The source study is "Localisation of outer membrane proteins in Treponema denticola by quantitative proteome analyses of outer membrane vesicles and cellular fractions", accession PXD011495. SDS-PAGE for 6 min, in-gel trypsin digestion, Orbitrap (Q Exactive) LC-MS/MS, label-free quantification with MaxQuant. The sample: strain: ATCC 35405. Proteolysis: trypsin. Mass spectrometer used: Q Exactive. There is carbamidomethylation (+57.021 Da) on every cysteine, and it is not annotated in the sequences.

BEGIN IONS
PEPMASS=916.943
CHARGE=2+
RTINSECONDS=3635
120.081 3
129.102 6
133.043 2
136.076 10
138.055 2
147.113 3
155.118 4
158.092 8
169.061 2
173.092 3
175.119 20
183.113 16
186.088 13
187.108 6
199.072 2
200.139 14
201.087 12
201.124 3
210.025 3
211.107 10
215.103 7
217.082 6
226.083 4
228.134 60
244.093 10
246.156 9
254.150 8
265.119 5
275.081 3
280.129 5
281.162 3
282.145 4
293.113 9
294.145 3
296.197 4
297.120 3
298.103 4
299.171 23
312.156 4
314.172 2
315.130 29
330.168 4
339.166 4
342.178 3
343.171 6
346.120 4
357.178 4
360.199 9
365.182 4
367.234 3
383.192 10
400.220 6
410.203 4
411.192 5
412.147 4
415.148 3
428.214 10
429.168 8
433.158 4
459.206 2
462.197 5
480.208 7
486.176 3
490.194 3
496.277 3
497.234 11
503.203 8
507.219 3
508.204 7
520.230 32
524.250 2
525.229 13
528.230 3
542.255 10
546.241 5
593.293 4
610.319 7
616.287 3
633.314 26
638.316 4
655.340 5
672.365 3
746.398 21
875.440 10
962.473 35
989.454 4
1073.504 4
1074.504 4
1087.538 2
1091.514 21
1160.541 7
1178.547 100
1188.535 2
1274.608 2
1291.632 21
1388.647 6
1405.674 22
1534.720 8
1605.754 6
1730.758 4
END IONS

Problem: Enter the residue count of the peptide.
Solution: Number of residues: 16.

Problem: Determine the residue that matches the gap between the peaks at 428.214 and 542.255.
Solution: The gap amounts to 114.041; the matching residue is asparagine (N) at residue mass 114.043.

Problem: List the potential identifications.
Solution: LNAENISESEIICNAR, probability 99%

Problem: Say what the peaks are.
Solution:
175.119	y1
246.156	y2
360.199	y3
520.230	y4
633.314	y5
746.398	y6
875.440	y7
962.473	y8
1091.514	y9
1178.547	y10
1291.632	y11
1405.674	y12
1534.720	y13
1605.754	y14
228.134	b2
299.171	b3
428.214	b4
542.255	b5
655.340	b6
158.092	y1-NH3
343.171	y3-NH3
503.203	y4-NH3
616.287	y5-NH3
1073.504	y9-H2O
1160.541	y10-H2O
1274.608	y11-NH3
1388.647	y12-NH3
211.107	b2-NH3
281.162	b3-H2O
282.145	b3-NH3
410.203	b4-H2O
411.192	b4-NH3
524.250	b5-H2O
525.229	b5-NH3
638.316	b6-NH3
200.139	a2
400.220	a4
173.092	AE-CO internal
183.113	IS-H2O internal
186.088	NA internal
199.072	SE-H2O internal
201.087	AE internal
201.124	IS internal
217.082	SE internal
226.083	EN-H2O internal
244.093	EN internal
275.081	CN internal
297.120	NAE-H2O internal
312.156	ISE-H2O internal
315.130	NAE internal
330.168	ISE internal
339.166	ENI-H2O internal
346.120	CNA internal
357.178	ENI internal
433.158	SESE internal
459.206	ESEI internal
133.043	imm(C(cam))
1074.504	y9-H2O 13C

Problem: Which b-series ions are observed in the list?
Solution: b2, b3, b4, b5 and b6.